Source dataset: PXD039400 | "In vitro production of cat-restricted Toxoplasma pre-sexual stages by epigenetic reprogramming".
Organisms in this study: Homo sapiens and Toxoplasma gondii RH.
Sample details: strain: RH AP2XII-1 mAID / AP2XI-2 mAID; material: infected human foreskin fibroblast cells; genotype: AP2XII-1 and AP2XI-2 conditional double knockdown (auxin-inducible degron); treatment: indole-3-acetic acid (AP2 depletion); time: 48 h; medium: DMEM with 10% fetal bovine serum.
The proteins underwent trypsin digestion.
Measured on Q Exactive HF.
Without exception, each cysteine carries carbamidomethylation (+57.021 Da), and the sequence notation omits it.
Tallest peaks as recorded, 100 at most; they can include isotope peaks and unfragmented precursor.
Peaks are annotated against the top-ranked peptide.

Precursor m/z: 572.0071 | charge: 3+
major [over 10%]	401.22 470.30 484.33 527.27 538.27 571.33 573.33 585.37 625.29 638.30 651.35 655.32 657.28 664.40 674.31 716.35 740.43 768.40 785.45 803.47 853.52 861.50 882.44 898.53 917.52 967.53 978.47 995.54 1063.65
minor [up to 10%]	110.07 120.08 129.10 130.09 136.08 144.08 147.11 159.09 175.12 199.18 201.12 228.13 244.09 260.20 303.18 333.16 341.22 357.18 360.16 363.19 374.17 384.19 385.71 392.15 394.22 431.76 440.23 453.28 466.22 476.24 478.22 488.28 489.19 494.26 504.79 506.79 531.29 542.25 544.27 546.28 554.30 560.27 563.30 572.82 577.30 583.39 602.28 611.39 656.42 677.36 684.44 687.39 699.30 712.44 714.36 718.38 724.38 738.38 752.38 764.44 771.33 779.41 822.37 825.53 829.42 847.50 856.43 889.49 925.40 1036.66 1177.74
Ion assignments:
175.12 y(1)
401.22 y(3)
538.27 y(4)
651.35 y(5)
764.44 y(6)
861.50 y(7)
611.39 b(5)
740.43 b(6)
853.52 b(7)
1063.65 b(9)
384.19 y(3)-NH3
583.39 a(5)
712.44 a(6)
825.53 a(7)
687.39 PLLHPE internal
110.07 Imm-H
Sequence: LREVLELPLLHPER, 99%
Modified residues: none; Theoretical neutral mass: 1712.9937 Da; Explained intensity: 23%; Protein match: 26S proteasome regulatory subunit 7, putative (BN1205_028150, B6KRJ2); Protein's organism: Toxoplasma gondii; Neutral mass: 1712.999 Da; Residues whose order the peaks leave open: L1-L5, P12-E13
Likely also present: LPFDELNLLQSHQR/3 at m/z 570.64, with y(2) 303.18, y(3) 440.23, y(4) 527.27, b(5) 602.28, b(7) 829.42, y(8) 995.54